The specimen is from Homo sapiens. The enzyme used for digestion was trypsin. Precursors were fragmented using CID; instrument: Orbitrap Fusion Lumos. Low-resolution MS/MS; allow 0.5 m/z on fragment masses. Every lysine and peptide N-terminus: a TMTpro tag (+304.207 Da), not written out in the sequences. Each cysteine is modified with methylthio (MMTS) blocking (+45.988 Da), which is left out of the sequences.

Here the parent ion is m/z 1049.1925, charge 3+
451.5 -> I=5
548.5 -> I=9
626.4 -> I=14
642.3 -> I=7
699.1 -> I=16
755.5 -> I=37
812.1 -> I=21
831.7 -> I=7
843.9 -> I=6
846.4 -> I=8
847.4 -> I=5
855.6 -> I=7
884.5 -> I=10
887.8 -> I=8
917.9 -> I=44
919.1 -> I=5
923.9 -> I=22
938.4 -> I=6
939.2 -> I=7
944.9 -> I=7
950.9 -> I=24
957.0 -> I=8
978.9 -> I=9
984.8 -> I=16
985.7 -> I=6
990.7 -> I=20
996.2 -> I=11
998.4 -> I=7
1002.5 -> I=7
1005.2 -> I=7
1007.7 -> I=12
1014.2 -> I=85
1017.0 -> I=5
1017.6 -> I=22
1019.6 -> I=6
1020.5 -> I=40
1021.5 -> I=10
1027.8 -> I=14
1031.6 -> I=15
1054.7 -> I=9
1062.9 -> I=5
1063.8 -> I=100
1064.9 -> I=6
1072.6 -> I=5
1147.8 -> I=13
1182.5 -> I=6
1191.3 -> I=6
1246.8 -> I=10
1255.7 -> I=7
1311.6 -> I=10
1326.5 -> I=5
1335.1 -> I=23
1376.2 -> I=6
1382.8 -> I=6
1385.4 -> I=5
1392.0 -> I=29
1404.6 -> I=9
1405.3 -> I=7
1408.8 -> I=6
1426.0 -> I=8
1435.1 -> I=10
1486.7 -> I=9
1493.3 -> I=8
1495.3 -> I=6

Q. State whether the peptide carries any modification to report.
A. No, none to report.

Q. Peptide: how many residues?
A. Residue count: 27.

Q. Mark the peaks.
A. 1020.5 = y11+ | 642.3 = b8++ | 699.1 = b9++ | 755.5 = b10++ | 855.6 = b12++ | 1014.2 = b15++ | 1063.8 = b16++ | 1147.8 = b18++ | 1191.3 = b19++ | 1335.1 = b22++ | 1385.4 = b23++ | 923.9 = b23+++ | 1435.1 = b24++ | 990.7 = b25+++ | 1002.5 = y11-H2O+ | 1054.7 = b16-H2O++ | 1246.8 = b20-H2O++ | 1376.2 = b23-H2O++ | 1426.0 = b24-H2O++ | 812.1 = b11++ or y24-H2O+++ | 1021.5 = y11+ M+1

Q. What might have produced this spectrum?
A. FQDHQDHALLLSTTDVPASESATVTSA
Estimated probability: 99%
Alternatives: none